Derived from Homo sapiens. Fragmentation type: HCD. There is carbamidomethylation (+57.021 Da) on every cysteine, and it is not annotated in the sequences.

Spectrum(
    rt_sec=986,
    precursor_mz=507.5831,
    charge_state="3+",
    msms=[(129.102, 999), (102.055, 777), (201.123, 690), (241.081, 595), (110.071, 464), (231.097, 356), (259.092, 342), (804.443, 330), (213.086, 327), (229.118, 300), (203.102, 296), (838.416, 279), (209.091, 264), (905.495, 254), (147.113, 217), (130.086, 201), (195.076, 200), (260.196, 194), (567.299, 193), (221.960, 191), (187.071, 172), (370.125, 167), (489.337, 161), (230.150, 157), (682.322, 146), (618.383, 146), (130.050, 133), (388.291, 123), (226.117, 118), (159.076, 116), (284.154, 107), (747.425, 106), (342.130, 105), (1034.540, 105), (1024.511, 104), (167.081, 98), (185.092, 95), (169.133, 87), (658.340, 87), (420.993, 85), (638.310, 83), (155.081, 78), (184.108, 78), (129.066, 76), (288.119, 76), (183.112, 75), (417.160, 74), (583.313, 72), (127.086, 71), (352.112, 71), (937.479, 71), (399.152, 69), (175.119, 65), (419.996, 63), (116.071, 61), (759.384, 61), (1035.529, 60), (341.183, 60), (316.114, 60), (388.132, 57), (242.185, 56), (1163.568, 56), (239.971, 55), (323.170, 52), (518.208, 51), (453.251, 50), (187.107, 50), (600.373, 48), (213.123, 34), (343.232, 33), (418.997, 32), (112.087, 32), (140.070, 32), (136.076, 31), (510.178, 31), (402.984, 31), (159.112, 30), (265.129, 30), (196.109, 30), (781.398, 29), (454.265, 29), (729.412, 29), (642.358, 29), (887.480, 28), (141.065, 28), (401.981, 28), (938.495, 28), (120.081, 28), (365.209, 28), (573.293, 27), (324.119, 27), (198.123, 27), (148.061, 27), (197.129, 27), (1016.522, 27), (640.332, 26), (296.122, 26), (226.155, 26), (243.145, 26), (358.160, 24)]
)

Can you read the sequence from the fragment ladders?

Precursor at m/z 507.5831 and 3+, hence neutral mass 1519.727 Da.

With water plus a proton (19.018) as the starting point, the y ladder from the C-terminus reads:
y1 147.113: +128.095 = K
y2 260.196: +113.083 = L/I
y3 388.291: +128.095 = K
y4 489.337: +101.046 = T
y5 618.383: +129.046 = E
y6 747.425: +129.042 = E
y7 804.443: +57.018 = G
y8 905.495: +101.052 = T
y9 1034.540: +129.045 = E
y10 1163.568: +129.028 = E
Final y -> MH+: 357.17 = an unresolved gap

The b series goes from the N-terminus, and its starting value is a proton (1.007):
b2 229.118: +228.111 = a gap, perhaps D + L/I, or E + V, or M + P
b3 358.160: +129.042 = E

These steps get as far as [228.111]EEETGEETKLK, leaving the gaps open. Any L could be I.

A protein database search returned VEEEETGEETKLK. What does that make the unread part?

228.111 = VE (calculated 228.111)
Total: 1519.725 Da calculated, 1519.727 Da from the precursor.

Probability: 0.99
Ions assigned: 102.06: imm. E; 129.10: y(1)-H2O; 130.09: y(1)-NH3; 147.11: y(1); 201.12: a(2); 229.12: b(2); 242.19: y(2)-H2O; 260.20: y(2); 288.12: int. ETG; 316.11: int. GEE; 343.23: int. TKL; 358.16: b(3); 365.21: y(6)-H2O^2+; 370.13: int. EEE-H2O; 388.13: int. EEE; 388.29: y(3); 417.16: int. EETG; 453.25: y(8)^2+; 489.34: y(4); 573.29: y(10)-H2O^2+; 600.37: y(5)-H2O; 618.38: y(5); 729.41: y(6)-H2O; 747.43: y(6); 804.44: y(7); 887.48: y(8)-H2O; 905.50: y(8); 1016.52: y(9)-H2O; 1034.54: y(9); 1163.57: y(10)